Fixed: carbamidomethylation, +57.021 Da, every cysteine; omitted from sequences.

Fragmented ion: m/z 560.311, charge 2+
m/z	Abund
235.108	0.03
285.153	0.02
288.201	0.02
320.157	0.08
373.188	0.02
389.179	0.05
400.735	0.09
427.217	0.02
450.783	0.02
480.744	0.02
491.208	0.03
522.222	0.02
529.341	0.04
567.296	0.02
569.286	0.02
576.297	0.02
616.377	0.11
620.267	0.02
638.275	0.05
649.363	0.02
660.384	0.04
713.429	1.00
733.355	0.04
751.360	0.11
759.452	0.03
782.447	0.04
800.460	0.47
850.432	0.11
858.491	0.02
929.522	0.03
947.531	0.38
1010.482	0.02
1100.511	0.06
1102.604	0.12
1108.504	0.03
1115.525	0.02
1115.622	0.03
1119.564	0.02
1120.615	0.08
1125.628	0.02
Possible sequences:
  TAFSPSQLLR 0.99
PTMs: none | Elemental formula: C50H82N14O15 | Monoisotopic mass: 1118.6084 Da | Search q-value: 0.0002 | Observed mass: 1118.607 Da | Residues the ladder does not order: T1-A2, Q7-L8, L9-R10
What each peak is: int FS 235.108; y_2+ 288.201; b_3+ 320.157; b_4-H2O+ 389.179; y_7++ 400.735; y_4+ 529.341; y_5+ 616.377; y_6+ 713.429; y_7-H2O+ 782.447; y_7+ 800.460; y_8-H2O+ 929.522; y_8+ 947.531

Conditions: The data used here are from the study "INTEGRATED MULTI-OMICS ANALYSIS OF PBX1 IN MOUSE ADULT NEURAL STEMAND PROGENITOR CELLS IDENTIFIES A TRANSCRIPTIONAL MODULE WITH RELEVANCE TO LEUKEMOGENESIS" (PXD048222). The sample derives from Mus musculus. The digestion used trypsin. MS instrument: timsTOF Pro 2. Fragment m/z values are singly charged equivalents where a charge could be assigned, and as recorded otherwise.